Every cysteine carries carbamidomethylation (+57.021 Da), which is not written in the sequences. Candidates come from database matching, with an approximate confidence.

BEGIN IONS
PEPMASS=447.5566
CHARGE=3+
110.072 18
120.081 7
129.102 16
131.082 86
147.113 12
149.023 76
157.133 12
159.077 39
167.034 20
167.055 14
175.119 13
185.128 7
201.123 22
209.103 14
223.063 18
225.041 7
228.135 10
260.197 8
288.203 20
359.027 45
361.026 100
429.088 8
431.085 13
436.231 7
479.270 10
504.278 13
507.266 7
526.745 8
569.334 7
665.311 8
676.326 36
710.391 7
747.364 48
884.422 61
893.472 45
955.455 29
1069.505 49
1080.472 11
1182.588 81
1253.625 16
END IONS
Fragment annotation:
175.119 y(1) +R
288.203 y(2) +L
504.278 y(4) +SE
676.326 y(6) +GD
747.364 y(7) +A
884.422 y(8) +H
955.455 y(9) +A
1069.505 y(10) +N
1182.588 y(11) +L
1253.625 y(12) +A
159.077 b(2) +SA
526.745 y(10)-NH3 2+
131.082 a(2)
157.133 internal AL-CO
185.128 internal AL
209.103 internal AH
228.135 internal LN
436.231 internal LNAH
110.072 immonium H
Best candidate: SALNAHAGDSELR, secure, 99%
PTMs: none | Theoretical neutral mass: 1339.6480 Da | Intensity explained: 55% | Cleavages seen: 10 of 12

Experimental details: The biological material was derived from Arabidopsis thaliana. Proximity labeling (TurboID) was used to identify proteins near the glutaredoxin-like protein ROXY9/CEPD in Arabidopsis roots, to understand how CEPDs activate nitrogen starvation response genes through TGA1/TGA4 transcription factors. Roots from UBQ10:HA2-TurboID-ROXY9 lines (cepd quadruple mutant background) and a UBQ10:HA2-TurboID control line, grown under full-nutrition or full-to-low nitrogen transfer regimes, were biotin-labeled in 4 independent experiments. The sample: strain: Col-0; material: root; treatment: biotin 150 µM, 1 h; extract: streptavidin pull-down of biotinylated proteins. For digestion, trypsin was used. Note that the instrument was Q Exactive HF. The software merged each recognised isotope cluster into one peak at charge 1.